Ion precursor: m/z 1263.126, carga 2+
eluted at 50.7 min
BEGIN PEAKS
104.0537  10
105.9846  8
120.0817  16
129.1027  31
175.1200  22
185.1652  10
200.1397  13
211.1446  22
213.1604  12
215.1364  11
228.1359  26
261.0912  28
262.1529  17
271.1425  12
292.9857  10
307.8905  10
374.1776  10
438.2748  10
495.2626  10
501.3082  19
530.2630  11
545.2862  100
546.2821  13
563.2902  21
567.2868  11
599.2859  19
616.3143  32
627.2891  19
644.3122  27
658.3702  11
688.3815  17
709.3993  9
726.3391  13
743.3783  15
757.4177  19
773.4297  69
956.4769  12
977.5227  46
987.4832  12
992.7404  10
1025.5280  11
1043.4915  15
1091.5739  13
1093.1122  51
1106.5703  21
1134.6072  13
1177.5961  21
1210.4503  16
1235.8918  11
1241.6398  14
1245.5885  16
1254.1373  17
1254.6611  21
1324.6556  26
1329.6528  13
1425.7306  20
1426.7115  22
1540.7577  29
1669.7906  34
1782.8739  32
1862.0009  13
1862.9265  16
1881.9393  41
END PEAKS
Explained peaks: y1 +R (175.12); y2 +S (262.15); y4 +W[+15.9949]V (563.29); y6 +PI (773.43); y8 +GF (977.52); y9 +E (1106.57); y10 +A (1177.60); y11 +F (1324.66); y12 +T (1425.73); y13 +D (1540.76); y14 +E (1669.79); y15 +I (1782.87); y16 +V (1881.94); b2 +ME (261.09); b3 +L (374.18); b6 +NGV (644.31); b7 +V (743.38); y4-H2O (545.29); y5-H2O (658.37); b6-NH3 (627.29); b7-NH3 (726.34); a6 (616.31); p-H2O^2 (1254.14); int(VI-CO) (185.17); int(LN-CO) (200.14); int(PI) (211.14); int(VI) (213.16); int(LN) (228.14); int(NGV) (271.14); imm(M) (104.05); imm(F) (120.08)
Possible identities:
1. MELNGVVIEDTFAEGFPIW[+15.9949]VSR | 0.70

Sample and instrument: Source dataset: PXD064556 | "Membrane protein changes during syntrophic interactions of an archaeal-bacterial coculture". Species in the dataset: Nitratidesulfovibrio vulgaris str. Hildenborough and Methanococcus maripaludis S2. Conditions of this sample: treatment: monoculture; material: whole cells; medium: CCMA medium, anaerobic, 37 °C; time: stationary phase. The proteins underwent trypsin digestion. Instrument = Orbitrap Exploris 480; fragmentation = HCD.